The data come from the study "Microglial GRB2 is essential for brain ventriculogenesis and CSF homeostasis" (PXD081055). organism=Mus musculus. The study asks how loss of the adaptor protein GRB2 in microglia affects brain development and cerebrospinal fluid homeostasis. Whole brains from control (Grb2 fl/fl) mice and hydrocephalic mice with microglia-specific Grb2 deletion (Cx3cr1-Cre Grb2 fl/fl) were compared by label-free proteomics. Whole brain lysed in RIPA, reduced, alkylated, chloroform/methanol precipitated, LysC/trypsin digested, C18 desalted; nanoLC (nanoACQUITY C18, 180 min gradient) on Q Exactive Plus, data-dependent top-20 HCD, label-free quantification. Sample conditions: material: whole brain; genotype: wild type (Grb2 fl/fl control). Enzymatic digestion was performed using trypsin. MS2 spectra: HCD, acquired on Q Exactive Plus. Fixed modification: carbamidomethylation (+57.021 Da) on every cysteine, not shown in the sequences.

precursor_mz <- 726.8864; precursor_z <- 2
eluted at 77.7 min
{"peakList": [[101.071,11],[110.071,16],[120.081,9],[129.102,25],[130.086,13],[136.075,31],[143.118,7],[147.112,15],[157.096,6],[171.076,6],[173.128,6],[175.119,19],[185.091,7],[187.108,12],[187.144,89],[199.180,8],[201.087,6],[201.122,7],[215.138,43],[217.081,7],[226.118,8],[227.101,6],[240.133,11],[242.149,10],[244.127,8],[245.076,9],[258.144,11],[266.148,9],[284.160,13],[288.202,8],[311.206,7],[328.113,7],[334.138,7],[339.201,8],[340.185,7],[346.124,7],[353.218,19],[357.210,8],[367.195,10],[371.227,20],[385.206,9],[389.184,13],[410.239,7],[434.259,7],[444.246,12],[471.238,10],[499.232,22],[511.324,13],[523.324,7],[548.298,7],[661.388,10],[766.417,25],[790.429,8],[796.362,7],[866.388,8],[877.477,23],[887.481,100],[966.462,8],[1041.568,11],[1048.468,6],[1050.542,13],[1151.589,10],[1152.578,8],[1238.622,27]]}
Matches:
1. TLSTYPELNSSIK [99%]
PTMs: none | Precursor mass error: +5.1 ppm | Matched intensity: 50% | Bond coverage: 9 of 12 | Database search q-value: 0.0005 | Organism: Mus musculus | Measured neutral mass: 1451.758 Da
Ion assignments:
147.112,y1
434.259,y4
548.298,y5
661.388,y6
790.429,y7
887.481,y8
444.246,y8(2+)
1050.542,y9
1151.589,y10
1238.622,y11
215.138,b2
129.102,y1-18
130.086,y1-17
284.160,b3-18
385.206,b4-18
187.144,a2
173.128,internal LS-28
201.122,internal LS
227.101,internal PE
340.185,internal PEL
136.075,Imm-Y